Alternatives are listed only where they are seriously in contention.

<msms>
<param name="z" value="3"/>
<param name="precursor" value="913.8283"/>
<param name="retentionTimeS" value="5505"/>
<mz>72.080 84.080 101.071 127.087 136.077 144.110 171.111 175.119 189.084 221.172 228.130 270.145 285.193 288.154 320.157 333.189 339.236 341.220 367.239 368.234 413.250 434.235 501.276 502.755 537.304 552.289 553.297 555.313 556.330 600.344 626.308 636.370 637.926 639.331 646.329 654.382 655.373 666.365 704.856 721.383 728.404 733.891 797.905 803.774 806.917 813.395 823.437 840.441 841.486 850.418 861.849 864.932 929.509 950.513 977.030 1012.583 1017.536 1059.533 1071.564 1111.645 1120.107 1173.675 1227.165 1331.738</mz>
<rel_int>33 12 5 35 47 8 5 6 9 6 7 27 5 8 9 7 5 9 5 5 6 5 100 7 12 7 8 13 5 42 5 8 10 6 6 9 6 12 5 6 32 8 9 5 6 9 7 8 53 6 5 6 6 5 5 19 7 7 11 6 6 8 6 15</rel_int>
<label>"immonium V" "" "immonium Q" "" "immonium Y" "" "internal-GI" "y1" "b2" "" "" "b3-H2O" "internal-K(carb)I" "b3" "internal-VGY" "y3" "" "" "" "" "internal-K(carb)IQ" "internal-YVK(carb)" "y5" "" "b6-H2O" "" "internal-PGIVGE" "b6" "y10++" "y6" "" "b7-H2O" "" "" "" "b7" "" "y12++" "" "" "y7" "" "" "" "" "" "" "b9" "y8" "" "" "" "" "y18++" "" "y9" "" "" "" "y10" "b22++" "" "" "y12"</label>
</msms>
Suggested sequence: TSVPGIVGEPAETAVGYVK(carb)IQVPASAR
Probability: 90%
Close rivals: nothing close
Matched intensity: 67%; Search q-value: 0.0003; Stretches of unproven order: T1-S2, P4-I6, G8-E9, P10-V15, G16-Y17, P23-A24, S25-A26

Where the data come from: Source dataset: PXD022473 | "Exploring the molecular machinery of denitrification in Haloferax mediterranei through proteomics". Sample source (organism): Haloferax mediterranei ATCC 33500. Experimental condition: strain: R-4 (ATCC 33500); material: membrane fraction (detergent micelles); genotype: wild type; treatment: anaerobic with 50 mM nitrate (denitrifying); time: 6 days anaerobic incubation; medium: 20% salt water with 0.5% yeast extract; extract: Triton X-100 solubilised membrane proteins; method: reversed-phase peptide LC, positive ESI QTOF, Auto MS/MS. enzyme=trypsin. Dissociation method: CID.